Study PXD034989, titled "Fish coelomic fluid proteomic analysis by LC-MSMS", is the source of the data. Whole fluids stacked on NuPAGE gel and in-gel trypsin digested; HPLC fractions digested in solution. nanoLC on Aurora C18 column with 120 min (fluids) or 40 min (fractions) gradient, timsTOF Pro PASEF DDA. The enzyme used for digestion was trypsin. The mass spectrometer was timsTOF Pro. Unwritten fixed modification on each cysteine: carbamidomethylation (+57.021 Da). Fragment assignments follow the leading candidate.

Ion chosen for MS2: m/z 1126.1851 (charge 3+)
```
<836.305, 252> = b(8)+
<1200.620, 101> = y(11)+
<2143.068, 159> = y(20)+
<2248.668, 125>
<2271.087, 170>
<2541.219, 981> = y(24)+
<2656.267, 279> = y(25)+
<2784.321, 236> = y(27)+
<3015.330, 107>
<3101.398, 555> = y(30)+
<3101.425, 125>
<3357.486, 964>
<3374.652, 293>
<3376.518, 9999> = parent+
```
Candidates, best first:
1. FQSDDGADPATEQEVNTAGWGSLNNLGSRPDK | tentative
Measured neutral mass: 3375.533 Da